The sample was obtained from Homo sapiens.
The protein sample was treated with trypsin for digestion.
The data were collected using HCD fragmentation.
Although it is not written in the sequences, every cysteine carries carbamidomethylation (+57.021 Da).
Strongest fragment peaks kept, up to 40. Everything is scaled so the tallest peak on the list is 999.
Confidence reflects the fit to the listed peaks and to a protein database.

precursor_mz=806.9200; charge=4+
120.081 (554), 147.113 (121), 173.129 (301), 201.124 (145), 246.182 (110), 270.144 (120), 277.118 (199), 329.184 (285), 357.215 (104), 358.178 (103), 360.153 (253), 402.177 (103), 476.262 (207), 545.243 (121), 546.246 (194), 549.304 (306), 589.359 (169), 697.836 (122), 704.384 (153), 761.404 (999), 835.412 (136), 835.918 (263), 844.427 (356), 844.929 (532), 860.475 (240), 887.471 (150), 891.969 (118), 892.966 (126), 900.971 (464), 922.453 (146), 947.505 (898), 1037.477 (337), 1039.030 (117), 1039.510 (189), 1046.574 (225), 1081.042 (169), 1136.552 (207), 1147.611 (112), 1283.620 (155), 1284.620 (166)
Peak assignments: 120.08 = F immonium, 147.11 = y1, 173.13 = int SL-CO, 201.12 = int SL, 246.18 = y2, 277.12 = int FE, 329.18 = int LNT, 357.22 = y3-H2O, 402.18 = b3, 589.36 = y5, 704.38 = y6, 761.40 = y7, 835.41 = b15-H2O++, 835.92 = b15-NH3++, 844.43 = b15++, 844.93 = b15++ 13C, 860.48 = y8, 891.97 = b16-H2O++, 900.97 = b16++, 947.51 = y9, 1039.03 = b18++, 1046.57 = y10, 1081.04 = b19-NH3++, 1147.61 = y11
Candidate sequences: {"TYHTSLKVAWDLNTGIFETVSVGDLTEVK selected as M+1": "probable"}
Modified residues: none
Elemental formula: C146H227N35O47
Cleavages seen: 12 of 28
Taxon: Homo sapiens